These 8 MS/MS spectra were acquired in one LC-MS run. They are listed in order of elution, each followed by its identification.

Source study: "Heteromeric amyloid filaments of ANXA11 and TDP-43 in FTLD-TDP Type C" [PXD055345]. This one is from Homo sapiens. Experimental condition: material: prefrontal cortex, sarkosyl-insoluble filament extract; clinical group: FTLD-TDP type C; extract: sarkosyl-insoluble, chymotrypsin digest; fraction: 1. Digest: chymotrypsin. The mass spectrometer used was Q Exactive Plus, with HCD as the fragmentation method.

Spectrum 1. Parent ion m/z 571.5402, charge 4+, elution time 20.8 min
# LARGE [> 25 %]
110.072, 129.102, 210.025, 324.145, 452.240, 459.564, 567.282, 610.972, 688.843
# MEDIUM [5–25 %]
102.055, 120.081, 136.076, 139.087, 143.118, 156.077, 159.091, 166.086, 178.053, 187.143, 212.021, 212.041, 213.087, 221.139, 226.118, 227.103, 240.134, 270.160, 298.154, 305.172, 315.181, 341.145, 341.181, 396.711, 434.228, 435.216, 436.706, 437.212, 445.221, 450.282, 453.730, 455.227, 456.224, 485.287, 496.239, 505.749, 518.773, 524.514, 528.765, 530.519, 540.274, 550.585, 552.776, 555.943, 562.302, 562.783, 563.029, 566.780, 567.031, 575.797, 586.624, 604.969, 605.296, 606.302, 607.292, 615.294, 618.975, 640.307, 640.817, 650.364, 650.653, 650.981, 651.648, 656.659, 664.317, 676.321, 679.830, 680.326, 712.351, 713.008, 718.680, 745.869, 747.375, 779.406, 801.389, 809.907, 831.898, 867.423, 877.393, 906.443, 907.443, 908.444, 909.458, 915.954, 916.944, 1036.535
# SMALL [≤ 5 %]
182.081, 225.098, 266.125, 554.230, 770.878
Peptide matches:
* KWHPDKNPENKEEAERKF isolated at M+1, high, 99%
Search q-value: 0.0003
Precursor neutral mass: 2282.132 Da (M+1 peak)
Fragment ions:
166.086: y1
450.282: y3
650.364: y5
779.406: y6
908.444: y7
1036.535: y8
518.773: y8(2+)
575.797: y9(2+)
640.307: y10(2+)
688.843: y11(2+)
459.564: y11(3+)
745.869: y12(2+)
809.907: y13(2+)
540.274: y13(3+)
867.423: y14(2+)
915.954: y15(2+)
610.972: y15(3+)
656.659: y16(3+)
718.680: y17(3+)
315.181: b2
452.240: b3
664.317: b5
396.711: b6(2+)
906.443: b7
453.730: b7(2+)
566.780: b9(2+)
916.944: b15(2+)
562.302: y4-NH3
567.282: y9-NH3(2+)
679.830: y11-H2O(2+)
680.326: y11-NH3(2+)
801.389: y13-NH3(2+)
907.443: y15-NH3(2+)
298.154: b2-NH3
434.228: b3-H2O
435.216: b3-NH3
324.145: b5-NH3(2+)
445.221: b7-NH3(2+)
615.294: b10-NH3(2+)
567.031: parent-NH3(4+)
213.087: internal PD
227.103: internal PE
341.145: internal NPE
341.181: internal PDK
455.227: internal PDKN
102.055: imm(E)
110.072: imm(H)
120.081: imm(F)
159.091: imm(W)

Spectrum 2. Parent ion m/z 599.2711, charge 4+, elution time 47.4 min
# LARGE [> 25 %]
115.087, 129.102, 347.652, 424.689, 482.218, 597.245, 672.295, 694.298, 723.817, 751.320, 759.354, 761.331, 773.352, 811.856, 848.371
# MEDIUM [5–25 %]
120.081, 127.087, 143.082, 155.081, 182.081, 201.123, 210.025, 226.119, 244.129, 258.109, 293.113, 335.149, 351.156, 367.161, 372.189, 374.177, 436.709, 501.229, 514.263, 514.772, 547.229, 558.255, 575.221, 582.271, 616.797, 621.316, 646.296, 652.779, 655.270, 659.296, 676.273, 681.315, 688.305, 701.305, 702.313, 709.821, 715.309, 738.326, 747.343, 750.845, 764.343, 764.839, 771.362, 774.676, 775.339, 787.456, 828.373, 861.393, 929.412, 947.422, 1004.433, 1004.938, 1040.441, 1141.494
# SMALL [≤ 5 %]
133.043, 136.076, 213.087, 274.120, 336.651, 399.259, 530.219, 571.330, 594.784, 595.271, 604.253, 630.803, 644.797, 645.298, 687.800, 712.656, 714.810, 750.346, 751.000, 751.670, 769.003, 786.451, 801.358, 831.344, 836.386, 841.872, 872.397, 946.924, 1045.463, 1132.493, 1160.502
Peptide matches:
* AADKDGNVTC[Carbamidomethyl]EREVPGPDC[Carbamidomethyl]RF isolated at M+1, high, 99%
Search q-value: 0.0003
Species: Homo sapiens
Precursor neutral mass: 2393.055 Da (M+1 peak)
Fragment ions:
482.218: y3
597.245: y4
694.298: y5
347.652: y5(2+)
751.320: y6
848.371: y7
424.689: y7(2+)
616.797: y10(2+)
681.315: y11(2+)
761.331: y12(2+)
811.856: y13(2+)
861.393: y14(2+)
946.924: y16(2+)
1004.433: y17(2+)
712.656: y18(3+)
751.000: y19(3+)
774.676: y20(3+)
143.082: b2
258.109: b3
501.229: b5
558.255: b6
672.295: b7
336.651: b7(2+)
771.362: b8
436.709: b9(2+)
659.296: b12(2+)
723.817: b13(2+)
773.352: b14(2+)
367.161: y6-H2O(2+)
831.344: y7-NH3
655.270: b7-NH3
714.810: b13-H2O(2+)
715.309: b13-NH3(2+)
764.343: b14-H2O(2+)
764.839: b14-NH3(2+)
841.872: b16-NH3(2+)
115.087: a2
127.087: internal PG-CO
155.081: internal PG
201.123: internal VT
213.087: internal PD
244.129: internal DK
372.189: internal GNVT
514.263: internal EREV
547.229: internal TC[Carbamidomethyl]ER
575.221: internal C[Carbamidomethyl]ERE
120.081: imm(F)
133.043: imm(C(cam))
947.422: y16(2+) 13C
1004.938: y17(2+) 13C

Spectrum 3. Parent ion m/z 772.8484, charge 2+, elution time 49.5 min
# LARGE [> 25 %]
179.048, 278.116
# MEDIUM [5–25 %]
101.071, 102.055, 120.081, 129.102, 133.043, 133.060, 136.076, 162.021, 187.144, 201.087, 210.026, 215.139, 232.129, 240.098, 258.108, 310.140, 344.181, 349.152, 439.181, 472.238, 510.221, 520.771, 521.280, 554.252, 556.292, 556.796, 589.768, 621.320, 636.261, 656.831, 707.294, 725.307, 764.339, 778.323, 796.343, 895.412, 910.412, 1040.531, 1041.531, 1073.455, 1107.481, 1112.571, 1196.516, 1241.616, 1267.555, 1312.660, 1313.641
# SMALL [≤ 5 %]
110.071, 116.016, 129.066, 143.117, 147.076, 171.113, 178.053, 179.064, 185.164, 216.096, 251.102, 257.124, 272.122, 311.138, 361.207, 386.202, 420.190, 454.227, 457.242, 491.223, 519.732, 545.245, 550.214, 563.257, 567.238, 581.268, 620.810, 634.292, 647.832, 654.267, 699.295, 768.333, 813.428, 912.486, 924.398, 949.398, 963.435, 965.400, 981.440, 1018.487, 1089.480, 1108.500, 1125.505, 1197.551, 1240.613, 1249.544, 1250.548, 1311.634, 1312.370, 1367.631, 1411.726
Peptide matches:
* TLEQPPDEAGSAAVC[Carbamidomethyl], high, 99%
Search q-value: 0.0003
Species: Homo sapiens
Precursor neutral mass: 1543.682 Da
Fragment ions:
179.048: y1
278.116: y2
349.152: y3
420.190: y4
1073.455: y11
215.139: b2
344.181: b3
472.238: b4
910.412: b8
1125.505: b11
454.227: b4-H2O
963.435: b9-H2O
1250.548: b13-NH3
187.144: a2
216.096: internal AGS
240.098: internal EAG-H2O
258.108: internal EAG
310.140: internal PPD
439.181: internal PPDE
510.221: internal PPDEA
567.238: internal PPDEAG
101.071: imm(Q)
102.055: imm(E)
133.043: imm(C(cam))

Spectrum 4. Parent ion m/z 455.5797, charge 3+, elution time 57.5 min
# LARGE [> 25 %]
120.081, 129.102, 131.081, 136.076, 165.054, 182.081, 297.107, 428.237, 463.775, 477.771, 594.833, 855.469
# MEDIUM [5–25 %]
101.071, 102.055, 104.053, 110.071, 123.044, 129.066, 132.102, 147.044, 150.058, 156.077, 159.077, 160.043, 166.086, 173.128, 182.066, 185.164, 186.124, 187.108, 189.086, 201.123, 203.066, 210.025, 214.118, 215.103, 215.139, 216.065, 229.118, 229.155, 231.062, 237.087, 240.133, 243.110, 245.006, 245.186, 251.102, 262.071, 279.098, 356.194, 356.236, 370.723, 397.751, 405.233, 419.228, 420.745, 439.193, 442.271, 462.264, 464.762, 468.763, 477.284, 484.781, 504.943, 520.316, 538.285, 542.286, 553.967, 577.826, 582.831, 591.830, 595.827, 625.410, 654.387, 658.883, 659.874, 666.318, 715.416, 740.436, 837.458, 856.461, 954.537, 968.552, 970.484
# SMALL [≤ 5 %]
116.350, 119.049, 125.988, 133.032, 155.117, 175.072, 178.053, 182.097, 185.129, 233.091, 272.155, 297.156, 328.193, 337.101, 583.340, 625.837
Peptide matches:
* VRKLGADDVIDY isolated at M+1, high, 99%
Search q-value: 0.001
Species: Homo sapiens
Precursor neutral mass: 1363.717 Da (M+1 peak)
Fragment ions:
182.081: y1
297.107: y2
625.410: b6
740.436: b7
370.723: b7(2+)
855.469: b8
428.237: b8(2+)
954.537: b9
477.771: b9(2+)
591.830: b11(2+)
279.098: y2-H2O
120.081: b2-NH3(2+)
837.458: b8-H2O
419.228: b8-H2O(2+)
468.763: b9-H2O(2+)
582.831: b11-H2O(2+)
136.076: imm(Y)

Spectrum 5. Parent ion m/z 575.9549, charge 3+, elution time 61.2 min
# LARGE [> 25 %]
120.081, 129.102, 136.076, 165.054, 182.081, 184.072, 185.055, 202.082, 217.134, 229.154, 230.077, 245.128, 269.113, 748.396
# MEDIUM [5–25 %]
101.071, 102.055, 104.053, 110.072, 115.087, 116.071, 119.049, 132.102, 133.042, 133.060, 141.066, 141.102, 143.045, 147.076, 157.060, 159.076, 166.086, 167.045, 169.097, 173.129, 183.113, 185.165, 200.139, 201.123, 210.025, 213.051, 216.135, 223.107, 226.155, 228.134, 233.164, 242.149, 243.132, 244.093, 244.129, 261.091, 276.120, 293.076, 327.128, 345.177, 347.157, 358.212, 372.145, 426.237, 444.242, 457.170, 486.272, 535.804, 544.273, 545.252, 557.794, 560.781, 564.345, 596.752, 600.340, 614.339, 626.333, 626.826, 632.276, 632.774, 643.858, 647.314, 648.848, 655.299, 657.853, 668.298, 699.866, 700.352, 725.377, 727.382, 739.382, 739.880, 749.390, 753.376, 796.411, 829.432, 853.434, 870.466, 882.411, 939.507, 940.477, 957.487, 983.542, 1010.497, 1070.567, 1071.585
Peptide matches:
* NDPFIQKEKENLSY isolated at M+1, high, 99%
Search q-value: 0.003
Species: Homo sapiens
Precursor neutral mass: 1724.843 Da (M+1 peak)
Fragment ions:
182.081: y1
269.113: y2
753.376: y6
882.411: y7
626.333: y10(2+)
699.866: y11(2+)
748.396: y12(2+)
230.077: b2
327.128: b3
560.781: y9-H2O(2+)
739.382: y12-H2O(2+)
739.880: y12-NH3(2+)
213.051: b2-NH3
457.170: b4-NH3
202.082: a2
358.212: internal PFI
486.272: internal PFIQ
101.071: imm(Q)
102.055: imm(E)
120.081: imm(F)
136.076: imm(Y)

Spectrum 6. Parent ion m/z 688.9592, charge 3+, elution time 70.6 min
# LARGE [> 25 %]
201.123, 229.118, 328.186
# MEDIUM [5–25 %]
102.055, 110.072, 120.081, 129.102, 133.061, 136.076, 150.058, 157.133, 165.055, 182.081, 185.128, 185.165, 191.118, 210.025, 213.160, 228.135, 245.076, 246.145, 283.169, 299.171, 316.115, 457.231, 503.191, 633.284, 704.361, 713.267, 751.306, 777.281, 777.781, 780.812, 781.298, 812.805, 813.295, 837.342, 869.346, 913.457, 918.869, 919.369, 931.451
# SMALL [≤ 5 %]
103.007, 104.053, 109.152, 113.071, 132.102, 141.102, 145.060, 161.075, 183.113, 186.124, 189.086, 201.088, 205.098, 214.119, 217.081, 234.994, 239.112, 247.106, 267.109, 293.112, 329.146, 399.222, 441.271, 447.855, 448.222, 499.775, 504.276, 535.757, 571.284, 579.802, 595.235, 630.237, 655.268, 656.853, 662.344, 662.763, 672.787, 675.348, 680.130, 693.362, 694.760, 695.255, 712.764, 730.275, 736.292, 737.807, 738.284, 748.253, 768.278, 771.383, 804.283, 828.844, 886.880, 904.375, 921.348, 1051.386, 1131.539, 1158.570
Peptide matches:
* DLVLAEDEEM[Oxidation]NRMHESM, fairly high, 95%
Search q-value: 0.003
Precursor neutral mass: 2063.856 Da
Fragment ions:
150.058: y1
503.191: y4
904.375: y7
712.764: y11(2+)
777.281: y12(2+)
812.805: y13(2+)
869.346: y14(2+)
229.118: b2
328.186: b3
441.271: b4
768.278: y12-H2O(2+)
804.283: y13-NH3(2+)
837.342: y14-CH4SO(2+)
201.123: a2
157.133: internal LA-CO
185.128: internal LA
185.165: internal LV-CO
189.086: internal ES-CO
201.088: internal AE
213.160: internal LV
217.081: internal ES
239.112: internal HE-CO
245.076: internal ED
267.109: internal HE
316.115: internal AED
102.055: imm(E)
104.053: imm(M)
110.072: imm(H)
713.267: y11(2+) 13C
777.781: y12(2+) 13C

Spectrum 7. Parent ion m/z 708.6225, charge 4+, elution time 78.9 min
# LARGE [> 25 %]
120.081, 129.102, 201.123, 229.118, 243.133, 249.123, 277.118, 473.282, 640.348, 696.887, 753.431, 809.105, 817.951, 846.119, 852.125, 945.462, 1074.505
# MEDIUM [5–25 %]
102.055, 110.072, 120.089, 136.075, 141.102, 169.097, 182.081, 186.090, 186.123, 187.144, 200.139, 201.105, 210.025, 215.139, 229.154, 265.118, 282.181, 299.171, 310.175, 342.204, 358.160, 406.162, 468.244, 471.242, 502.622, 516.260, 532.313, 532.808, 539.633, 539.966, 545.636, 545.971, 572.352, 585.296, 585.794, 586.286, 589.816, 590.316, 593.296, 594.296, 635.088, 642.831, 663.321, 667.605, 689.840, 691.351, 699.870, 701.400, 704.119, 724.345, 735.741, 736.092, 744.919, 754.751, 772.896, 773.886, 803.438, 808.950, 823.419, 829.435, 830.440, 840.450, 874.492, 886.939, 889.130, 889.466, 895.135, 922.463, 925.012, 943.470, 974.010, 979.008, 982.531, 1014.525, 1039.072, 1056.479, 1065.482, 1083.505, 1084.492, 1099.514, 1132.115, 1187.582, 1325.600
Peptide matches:
* FEEYGKIDTIEIITDRQSGKKRGF isolated at M+1, high, 99%
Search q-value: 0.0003
Species: Homo sapiens
Precursor neutral mass: 2830.461 Da (M+1 peak)
Fragment ions:
532.313: y9(2+)
589.816: y10(2+)
640.348: y11(2+)
696.887: y12(2+)
753.431: y13(2+)
502.622: y13(3+)
817.951: y14(2+)
545.636: y14(3+)
874.492: y15(2+)
925.012: y16(2+)
982.531: y17(2+)
1039.072: y18(2+)
735.741: y19(3+)
754.751: y20(3+)
809.105: y21(3+)
852.125: y22(3+)
895.135: y23(3+)
277.118: b2
406.162: b3
1083.505: b9
1325.600: b11
663.321: b11(2+)
889.130: b23(3+)
744.919: y13-NH3(2+)
808.950: y14-H2O(2+)
974.010: y17-NH3(2+)
1065.482: b9-H2O
249.123: a2
704.119: parent-NH3(4+)
186.123: internal GK
187.144: internal TI-CO
201.123: internal ID-CO
215.139: internal TI
229.118: internal ID
243.133: internal IE
102.055: imm(E)
120.081: imm(F)
136.075: imm(Y)
545.971: y14(3+) 13C
590.316: y10(2+) 13C
889.466: b23(3+) 13C

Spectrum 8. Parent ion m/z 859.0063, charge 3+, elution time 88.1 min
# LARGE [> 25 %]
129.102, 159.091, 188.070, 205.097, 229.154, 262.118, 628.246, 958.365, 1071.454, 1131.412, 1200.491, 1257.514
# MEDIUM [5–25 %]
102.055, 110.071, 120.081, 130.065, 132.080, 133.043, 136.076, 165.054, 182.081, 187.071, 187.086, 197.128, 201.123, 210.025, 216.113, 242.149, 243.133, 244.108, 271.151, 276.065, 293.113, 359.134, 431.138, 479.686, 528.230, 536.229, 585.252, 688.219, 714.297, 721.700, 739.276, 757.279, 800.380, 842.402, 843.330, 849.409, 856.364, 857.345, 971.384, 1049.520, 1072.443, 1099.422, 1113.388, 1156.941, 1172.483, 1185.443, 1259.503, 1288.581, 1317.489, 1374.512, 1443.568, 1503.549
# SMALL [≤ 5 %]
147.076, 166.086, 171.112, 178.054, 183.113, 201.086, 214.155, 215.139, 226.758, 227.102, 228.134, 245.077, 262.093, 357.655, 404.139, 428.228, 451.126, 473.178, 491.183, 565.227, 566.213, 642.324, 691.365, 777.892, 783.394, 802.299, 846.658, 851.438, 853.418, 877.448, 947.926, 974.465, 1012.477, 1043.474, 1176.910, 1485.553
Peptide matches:
* RNPC[Carbamidomethyl]GEEDLEGWC[Carbamidomethyl]DVEHGGDGW isolated at M+1, high, 99%
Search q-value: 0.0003
Species: Homo sapiens
Precursor neutral mass: 2573.997 Da (M+1 peak)
Fragment ions:
205.097: y1
262.118: y2
491.183: y5
628.246: y6
757.279: y7
856.364: y8
971.384: y9
1131.412: y10
566.213: y10(2+)
1317.489: y11
1374.512: y12
1503.549: y13
271.151: b2
528.230: b4
585.252: b5
714.297: b6
357.655: b6(2+)
843.330: b7
958.365: b8
479.686: b8(2+)
1071.454: b9
536.229: b9(2+)
1200.491: b10
1257.514: b11
1443.568: b12
1099.422: b19(2+)
1156.941: b20(2+)
1185.443: b21(2+)
187.086: y1-H2O
244.108: y2-H2O
359.134: y3-H2O
473.178: y5-H2O
739.276: y7-H2O
1113.388: y10-H2O
1485.553: y13-H2O
857.345: y15-H2O(2+)
187.071: internal GE
215.139: internal LE-CO
243.133: internal LE
245.077: internal ED
276.065: internal C[Carbamidomethyl]D
404.139: internal GWC[Carbamidomethyl]
431.138: internal GEED
688.219: internal PC[Carbamidomethyl]GEED
102.055: imm(E)
110.071: imm(H)
133.043: imm(C(cam))
159.091: imm(W)